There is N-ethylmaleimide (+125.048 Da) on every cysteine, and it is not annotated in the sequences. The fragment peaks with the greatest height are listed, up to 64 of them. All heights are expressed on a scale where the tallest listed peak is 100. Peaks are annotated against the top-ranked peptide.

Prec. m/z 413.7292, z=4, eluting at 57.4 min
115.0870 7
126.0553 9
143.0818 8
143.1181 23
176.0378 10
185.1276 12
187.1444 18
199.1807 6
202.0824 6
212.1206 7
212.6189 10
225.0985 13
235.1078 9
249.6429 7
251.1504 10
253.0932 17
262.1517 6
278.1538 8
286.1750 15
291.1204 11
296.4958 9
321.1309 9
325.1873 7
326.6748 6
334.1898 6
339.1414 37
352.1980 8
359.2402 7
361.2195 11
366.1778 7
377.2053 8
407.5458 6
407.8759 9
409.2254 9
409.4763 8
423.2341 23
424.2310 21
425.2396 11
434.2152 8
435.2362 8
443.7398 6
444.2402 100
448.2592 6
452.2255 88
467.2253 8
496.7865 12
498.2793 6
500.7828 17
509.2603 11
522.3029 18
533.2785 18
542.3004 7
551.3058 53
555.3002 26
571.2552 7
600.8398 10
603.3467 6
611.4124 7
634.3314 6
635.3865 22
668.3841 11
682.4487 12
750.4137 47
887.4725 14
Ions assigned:
444.2402 → y7²⁺
452.2255 → b4
551.3058 → y9²⁺
750.4137 → y6
339.1414 → b3
423.2341 → y3
635.3865 → y5
424.2310 → a4
522.3029 → y4
533.2785 → b5-H2O
253.0932 → int. HD
500.7828 → y8²⁺
286.1750 → y2
887.4725 → y7
225.0985 → b2
185.1276 → y1
509.2603 → b9²⁺
600.8398 → y10²⁺
251.1504 → int. LH
321.1309 → b3-H2O
296.4958 → y7³⁺
409.2254 → precursor-H2O⁴⁺
352.1980 → int. TLH
434.2152 → b4-H2O
467.2253 → int. TLHD
435.2362 → y7-H2O²⁺
409.4763 → precursor-NH3⁴⁺
366.1778 → int. LHD
542.3004 → y9-H2O²⁺
212.1206 → y3²⁺
634.3314 → b6-H2O
202.0824 → int. SN
326.6748 → b6²⁺
334.1898 → y8³⁺
Call: HSNIVTLHDIVHTR(+10.01) [confident, 99%]
Mods: a heavy SILAC label on R14; Formula: C65[13C]6H116N20[15N]4O21; Monoisotopic mass: 1650.8830 Da; Precursor error: +2.9 ppm; Explained intensity: 69%; Backbone bonds with an ion: 12 of 13; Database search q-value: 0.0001; Neutral mass: 1650.888 Da; Residues the ladder does not order: H1-S2

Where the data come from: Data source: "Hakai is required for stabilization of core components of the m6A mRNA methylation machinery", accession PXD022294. Source species: Drosophila melanogaster. Sample conditions: strain: S2R+; material: cells; silac mix: Hakai knockdown (heavy) vs lacZ control knockdown (light), forward. The peptides come from proteins digested with trypsin. The spectra come from Q Exactive Plus, and fragmentation was by HCD.